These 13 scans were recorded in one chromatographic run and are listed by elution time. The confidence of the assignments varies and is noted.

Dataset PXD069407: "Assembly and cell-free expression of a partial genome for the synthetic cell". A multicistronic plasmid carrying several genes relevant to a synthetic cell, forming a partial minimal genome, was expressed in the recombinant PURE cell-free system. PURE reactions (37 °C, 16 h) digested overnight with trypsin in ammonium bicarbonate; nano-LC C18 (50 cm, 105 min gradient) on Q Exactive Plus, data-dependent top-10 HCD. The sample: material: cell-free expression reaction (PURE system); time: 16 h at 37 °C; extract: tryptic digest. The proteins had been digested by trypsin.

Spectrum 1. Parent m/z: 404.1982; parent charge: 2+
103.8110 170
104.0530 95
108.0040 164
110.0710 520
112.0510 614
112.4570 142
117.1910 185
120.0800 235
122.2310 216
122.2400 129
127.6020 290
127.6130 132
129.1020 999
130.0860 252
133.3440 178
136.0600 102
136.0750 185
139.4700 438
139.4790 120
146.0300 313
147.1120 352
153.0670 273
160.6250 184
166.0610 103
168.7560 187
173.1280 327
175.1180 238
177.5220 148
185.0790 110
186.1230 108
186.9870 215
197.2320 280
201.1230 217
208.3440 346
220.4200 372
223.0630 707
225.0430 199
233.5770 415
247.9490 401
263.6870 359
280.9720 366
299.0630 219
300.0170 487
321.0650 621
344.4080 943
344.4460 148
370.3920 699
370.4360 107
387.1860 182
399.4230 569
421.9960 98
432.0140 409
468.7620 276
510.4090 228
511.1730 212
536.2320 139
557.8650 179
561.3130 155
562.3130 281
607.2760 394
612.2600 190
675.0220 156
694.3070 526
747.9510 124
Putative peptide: ISAMEEK
Confidence in the match: more likely than not
Explained peaks:
y1-H2O 129.1020
y6 694.3070
y5 607.2760
y1 147.1120
a2 173.1280
y1-NH3 130.0860
b2 201.1230
y3-H2O 387.1860
y4 536.2320
imm M 104.0530

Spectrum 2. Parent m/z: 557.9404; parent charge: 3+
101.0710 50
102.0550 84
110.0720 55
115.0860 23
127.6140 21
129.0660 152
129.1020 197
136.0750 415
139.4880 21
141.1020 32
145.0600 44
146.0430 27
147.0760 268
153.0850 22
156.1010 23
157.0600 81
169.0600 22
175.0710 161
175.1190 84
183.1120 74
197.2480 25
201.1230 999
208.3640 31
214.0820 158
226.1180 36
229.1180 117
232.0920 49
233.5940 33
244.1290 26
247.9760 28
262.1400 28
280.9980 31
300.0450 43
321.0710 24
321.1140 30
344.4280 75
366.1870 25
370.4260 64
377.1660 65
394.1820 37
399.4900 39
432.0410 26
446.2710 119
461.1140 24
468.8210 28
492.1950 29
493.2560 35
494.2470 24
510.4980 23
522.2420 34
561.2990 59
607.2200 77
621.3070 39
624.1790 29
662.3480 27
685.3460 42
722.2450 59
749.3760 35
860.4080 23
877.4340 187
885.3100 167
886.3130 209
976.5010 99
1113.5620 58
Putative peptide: unknown

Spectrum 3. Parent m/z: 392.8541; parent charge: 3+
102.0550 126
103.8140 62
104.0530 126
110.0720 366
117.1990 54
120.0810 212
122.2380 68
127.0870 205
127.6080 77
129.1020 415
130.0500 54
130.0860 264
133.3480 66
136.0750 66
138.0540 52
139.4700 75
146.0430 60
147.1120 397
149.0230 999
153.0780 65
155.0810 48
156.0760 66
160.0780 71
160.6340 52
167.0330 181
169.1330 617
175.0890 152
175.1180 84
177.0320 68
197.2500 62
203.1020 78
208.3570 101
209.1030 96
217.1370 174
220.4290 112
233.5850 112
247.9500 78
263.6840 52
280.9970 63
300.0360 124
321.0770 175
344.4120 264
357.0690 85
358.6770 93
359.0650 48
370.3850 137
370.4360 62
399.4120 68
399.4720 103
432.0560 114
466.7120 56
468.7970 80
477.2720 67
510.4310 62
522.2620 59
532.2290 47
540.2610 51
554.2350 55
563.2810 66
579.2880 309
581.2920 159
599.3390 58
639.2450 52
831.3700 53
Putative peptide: LMTN[Deamidated]HGGGNFK
Confidence in the match: almost certain
Explained peaks:
y1-H2O 129.1020
y1 147.1120
imm H 110.0720
y6 579.2880
y1-NH3 130.0860
imm F 120.0810
a2 217.1370
imm M 104.0530
y7++ 358.6770
y5 522.2620
y9++ 466.7120
y8 831.3700
y10++ 532.2290

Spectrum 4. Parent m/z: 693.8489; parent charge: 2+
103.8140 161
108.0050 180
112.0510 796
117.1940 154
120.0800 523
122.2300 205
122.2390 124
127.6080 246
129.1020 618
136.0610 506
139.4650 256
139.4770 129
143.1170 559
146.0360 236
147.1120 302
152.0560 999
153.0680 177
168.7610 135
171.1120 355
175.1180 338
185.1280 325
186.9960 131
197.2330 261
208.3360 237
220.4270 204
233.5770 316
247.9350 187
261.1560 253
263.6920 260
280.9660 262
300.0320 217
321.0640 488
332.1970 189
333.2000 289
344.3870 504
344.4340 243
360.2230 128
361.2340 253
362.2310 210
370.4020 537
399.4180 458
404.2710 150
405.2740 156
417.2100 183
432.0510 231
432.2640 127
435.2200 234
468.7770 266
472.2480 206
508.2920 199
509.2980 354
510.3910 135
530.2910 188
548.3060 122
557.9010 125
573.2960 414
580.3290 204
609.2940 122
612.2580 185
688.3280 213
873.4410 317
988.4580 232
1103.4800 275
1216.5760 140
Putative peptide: GILDDGKDTPAER
Confidence in the match: almost certain
Explained peaks:
a2 143.1170
y5 573.2960
b2 171.1120
y1 175.1180
y8 873.4410
y10 1103.4800
y9 988.4580
y6 688.3280
y4 472.2480
y11 1216.5760

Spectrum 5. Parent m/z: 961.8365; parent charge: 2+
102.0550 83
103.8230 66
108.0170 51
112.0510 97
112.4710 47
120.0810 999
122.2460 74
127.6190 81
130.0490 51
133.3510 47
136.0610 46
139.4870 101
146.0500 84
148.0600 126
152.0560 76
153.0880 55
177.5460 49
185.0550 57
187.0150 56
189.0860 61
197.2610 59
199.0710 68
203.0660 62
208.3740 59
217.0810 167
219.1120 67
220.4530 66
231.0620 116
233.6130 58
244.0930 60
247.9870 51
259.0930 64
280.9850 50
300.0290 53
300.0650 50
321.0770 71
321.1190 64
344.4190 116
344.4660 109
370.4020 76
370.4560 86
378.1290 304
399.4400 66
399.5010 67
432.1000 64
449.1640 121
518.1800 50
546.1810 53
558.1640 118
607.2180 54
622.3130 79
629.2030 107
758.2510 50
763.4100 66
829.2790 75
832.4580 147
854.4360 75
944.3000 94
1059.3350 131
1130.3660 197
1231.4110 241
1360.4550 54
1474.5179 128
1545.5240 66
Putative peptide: DDFANETADDAEAGDSEE and a sodium ion in place of a proton (+21.982 Da), position not fixed by the fragments
Confidence in the match: highly likely
Explained peaks:
imm F 120.0810
b3 378.1290
y12 1231.4110
y11 1130.3660
int. SE 217.0810
y10 1059.3350
y14 1474.5179
y1 148.0600
b4 449.1640
b2 231.0620
y9 944.3000
imm E 102.0550
y8 829.2790
int. SE-H2O 199.0710
int. FA 219.1120
y15 1545.5240
y2-H2O 259.0930
a2 203.0660
int. SE-CO 189.0860
int. NE 244.0930
y13 1360.4550
y6 607.2180
b5-NH3 546.1810
y1-H2O 130.0490
y5-H2O 518.1800
y7 758.2510

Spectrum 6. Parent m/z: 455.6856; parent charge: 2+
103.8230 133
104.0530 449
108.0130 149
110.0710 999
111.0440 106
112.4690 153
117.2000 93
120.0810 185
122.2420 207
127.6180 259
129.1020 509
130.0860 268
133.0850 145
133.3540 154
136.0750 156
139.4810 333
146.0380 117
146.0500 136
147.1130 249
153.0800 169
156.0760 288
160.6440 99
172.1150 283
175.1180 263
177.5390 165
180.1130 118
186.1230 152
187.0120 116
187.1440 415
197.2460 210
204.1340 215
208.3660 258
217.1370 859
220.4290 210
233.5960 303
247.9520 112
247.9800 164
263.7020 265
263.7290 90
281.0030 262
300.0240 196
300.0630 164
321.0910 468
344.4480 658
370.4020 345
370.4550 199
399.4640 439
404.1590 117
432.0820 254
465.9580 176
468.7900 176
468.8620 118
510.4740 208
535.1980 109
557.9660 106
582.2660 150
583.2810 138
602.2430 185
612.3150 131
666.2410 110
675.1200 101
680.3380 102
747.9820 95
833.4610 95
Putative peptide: MIMMTM[Oxidation]H
Confidence in the match: more likely than not
Explained peaks:
imm H 110.0710
a2 217.1370
imm M 104.0530
y1 156.0760
y5-CH4SO 602.2430
y3 404.1590
y5 666.2410
y4 535.1980

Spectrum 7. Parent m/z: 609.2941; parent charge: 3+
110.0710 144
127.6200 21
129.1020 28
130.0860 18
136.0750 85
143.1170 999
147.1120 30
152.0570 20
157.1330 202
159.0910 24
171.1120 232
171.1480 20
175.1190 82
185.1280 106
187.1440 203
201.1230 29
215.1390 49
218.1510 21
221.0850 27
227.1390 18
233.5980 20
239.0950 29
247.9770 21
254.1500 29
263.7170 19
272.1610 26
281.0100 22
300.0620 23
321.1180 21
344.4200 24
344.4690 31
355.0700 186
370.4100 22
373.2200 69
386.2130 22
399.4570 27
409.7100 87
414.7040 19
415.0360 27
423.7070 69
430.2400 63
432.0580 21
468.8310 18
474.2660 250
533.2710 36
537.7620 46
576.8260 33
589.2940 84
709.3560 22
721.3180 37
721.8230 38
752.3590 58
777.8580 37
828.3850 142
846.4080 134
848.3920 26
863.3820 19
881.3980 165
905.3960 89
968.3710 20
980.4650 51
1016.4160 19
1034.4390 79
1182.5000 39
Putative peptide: unassigned

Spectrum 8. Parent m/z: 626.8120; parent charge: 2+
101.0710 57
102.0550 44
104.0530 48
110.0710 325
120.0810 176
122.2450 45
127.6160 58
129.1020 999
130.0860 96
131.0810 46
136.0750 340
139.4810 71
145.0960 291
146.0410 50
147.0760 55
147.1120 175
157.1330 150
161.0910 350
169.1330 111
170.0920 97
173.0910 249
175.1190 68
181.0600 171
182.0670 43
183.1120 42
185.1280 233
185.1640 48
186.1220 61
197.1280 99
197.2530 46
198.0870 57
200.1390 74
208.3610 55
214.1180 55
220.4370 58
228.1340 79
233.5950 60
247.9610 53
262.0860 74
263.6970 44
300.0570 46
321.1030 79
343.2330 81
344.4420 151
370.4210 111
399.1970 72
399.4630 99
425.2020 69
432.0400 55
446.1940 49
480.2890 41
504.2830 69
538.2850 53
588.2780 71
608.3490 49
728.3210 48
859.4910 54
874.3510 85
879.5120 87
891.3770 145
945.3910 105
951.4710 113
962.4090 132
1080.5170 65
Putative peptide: TAEGVQEIDYK
Confidence in the match: more likely than not
Explained peaks:
y1-H2O 129.1020
imm Y 136.0750
a2 145.0960
b2 173.0910
y1 147.1120
y8 951.4710
y1-NH3 130.0860
y3 425.2020
y9 1080.5170
imm Q 101.0710
y4 538.2850
imm E 102.0550

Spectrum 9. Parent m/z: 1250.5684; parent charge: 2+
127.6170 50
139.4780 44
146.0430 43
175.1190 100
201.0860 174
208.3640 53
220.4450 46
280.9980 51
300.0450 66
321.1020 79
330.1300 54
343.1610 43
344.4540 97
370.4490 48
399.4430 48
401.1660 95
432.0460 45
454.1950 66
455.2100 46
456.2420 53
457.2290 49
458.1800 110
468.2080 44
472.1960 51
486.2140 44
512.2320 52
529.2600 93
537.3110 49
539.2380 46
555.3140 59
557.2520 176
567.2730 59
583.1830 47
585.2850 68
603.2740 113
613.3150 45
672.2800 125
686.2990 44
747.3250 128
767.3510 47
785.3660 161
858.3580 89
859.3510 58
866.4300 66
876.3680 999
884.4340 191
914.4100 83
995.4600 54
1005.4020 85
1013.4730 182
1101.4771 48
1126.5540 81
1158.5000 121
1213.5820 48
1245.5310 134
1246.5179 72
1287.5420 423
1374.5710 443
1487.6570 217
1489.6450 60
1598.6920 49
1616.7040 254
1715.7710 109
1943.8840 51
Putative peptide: AEEAGVDLVEISPNAEPPVC[Glutathione]R
Confidence in the match: highly likely
Explained peaks:
y5 876.3680
y10 1374.5710
y9 1287.5420
y12 1616.7040
y11 1487.6570
b9 884.4340
b10 1013.4730
b6 557.2520
b2 201.0860
b8 785.3660
b7 672.2800
b5 458.1800
y13 1715.7710
y1 175.1190
b4 401.1660
a6 529.2600
y6 1005.4020
b11 1126.5540
b9-H2O 866.4300
y5-NH3 859.3510
b10-H2O 995.4600
b3 330.1300
y15 1943.8840
y12-H2O 1598.6920
int. DLVE 457.2290
b12 1213.5820
b8-H2O 767.3510
b6-H2O 539.2380
int. AGVD 343.1610

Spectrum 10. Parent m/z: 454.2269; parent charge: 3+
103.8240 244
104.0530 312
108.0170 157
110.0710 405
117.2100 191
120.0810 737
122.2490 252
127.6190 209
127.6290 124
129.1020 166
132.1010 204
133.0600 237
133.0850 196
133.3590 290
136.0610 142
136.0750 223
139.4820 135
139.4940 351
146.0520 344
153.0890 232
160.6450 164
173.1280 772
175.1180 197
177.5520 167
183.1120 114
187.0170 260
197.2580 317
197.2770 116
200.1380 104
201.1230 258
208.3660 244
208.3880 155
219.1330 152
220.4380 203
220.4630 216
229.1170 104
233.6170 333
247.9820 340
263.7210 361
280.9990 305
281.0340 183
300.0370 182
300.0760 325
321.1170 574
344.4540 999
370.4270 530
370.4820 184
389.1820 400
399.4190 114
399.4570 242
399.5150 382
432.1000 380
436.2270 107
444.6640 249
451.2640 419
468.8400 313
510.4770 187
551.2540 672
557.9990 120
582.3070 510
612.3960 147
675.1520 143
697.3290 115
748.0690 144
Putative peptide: HNALDLDMYLR
Confidence in the match: highly likely
Explained peaks:
b5 551.2540
y4 582.3070
y3 451.2640
imm H 110.0710
imm M 104.0530
imm Y 136.0750
y1 175.1180
y5 697.3290
b4 436.2270

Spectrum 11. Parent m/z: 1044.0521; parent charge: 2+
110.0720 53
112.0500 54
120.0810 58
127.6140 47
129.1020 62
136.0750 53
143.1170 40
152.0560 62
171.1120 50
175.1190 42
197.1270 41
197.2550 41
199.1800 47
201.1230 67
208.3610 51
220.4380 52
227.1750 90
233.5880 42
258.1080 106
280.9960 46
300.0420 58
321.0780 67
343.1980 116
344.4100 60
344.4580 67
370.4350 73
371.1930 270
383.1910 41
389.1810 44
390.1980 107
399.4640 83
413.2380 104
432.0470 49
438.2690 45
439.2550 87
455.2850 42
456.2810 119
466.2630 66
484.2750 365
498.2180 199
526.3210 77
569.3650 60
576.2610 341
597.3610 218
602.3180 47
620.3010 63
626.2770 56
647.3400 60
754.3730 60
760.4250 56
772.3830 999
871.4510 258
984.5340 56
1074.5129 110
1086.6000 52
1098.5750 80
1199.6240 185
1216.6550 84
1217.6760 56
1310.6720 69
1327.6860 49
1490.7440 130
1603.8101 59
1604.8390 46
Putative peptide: AADILLYQTNLVPVGEDQK
Confidence in the match: almost certain
Explained peaks:
y7 772.3830
b5 484.2750
y5 576.2610
b4 371.1930
y8 871.4510
b6 597.3610
int. PVGED 498.2180
y11 1199.6240
y13 1490.7440
a5 456.2810
a4 343.1980
y3 390.1980
b3 258.1080
int. ADIL 413.2380
int. IL 227.1750
b11 1216.6550
y10 1098.5750
b5-H2O 466.2630
y1-H2O 129.1020
y7-H2O 754.3730
a6 569.3650
b7 760.4250
y9 984.5340
int. PVGEDQ 626.2770
imm Y 136.0750
y12 1327.6860
int. IL-CO 199.1800
int. DILL 455.2850
int. VP 197.1270
int. PVGE 383.1910

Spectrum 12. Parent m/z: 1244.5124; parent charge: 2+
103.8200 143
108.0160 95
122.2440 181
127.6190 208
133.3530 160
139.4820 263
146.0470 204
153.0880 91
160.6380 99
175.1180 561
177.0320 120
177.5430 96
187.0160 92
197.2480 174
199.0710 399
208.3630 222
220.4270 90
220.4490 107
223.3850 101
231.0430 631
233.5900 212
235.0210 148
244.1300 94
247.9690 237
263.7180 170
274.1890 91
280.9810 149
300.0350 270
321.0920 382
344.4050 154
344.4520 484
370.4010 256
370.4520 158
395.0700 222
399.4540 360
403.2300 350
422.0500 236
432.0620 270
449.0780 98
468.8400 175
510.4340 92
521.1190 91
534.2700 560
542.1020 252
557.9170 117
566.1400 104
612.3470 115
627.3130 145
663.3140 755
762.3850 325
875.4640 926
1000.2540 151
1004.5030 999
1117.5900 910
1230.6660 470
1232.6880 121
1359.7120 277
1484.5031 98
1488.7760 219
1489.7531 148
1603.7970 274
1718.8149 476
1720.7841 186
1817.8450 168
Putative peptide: C[Glutathione]DM[Oxidation]VDDEELLELVEMEVR
Confidence in the match: highly likely
Explained peaks:
y8 1004.5030
y7 875.4640
y9 1117.5900
y5 663.3140
y1 175.1180
y4 534.2700
y14 1718.8149
y10 1230.6660
y3 403.2300
y6 762.3850
y11 1359.7120
y13 1603.7970
y12 1488.7760
b6 1000.2540
b10 1484.5031
y2 274.1890

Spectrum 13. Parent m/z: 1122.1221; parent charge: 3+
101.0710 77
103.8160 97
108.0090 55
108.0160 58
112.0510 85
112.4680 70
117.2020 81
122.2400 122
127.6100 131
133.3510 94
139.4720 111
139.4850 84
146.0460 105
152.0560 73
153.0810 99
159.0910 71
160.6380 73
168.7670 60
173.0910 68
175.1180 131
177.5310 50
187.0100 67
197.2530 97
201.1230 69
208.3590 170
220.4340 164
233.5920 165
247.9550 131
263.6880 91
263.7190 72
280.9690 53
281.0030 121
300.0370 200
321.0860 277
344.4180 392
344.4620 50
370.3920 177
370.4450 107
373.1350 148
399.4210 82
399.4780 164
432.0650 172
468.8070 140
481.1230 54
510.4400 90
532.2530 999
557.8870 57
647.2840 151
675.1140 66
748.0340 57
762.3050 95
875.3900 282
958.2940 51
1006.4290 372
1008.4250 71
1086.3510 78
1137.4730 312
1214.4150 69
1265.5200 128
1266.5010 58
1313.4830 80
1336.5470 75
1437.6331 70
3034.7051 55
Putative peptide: C[Glutathione]FTDWQQVQEDIETAQMMLDDPEMR
Confidence in the match: highly likely
Explained peaks:
y4 532.2530
y8 1006.4290
y9 1137.4730
y7 875.3900
y5 647.2840
int. QED 373.1350
y1 175.1180
y10 1265.5200
y6 762.3050
b8 1313.4830
b6 1086.3510
imm Q 101.0710
y11 1336.5470
imm W 159.0910
y12 1437.6331
b7 1214.4150
b5 958.2940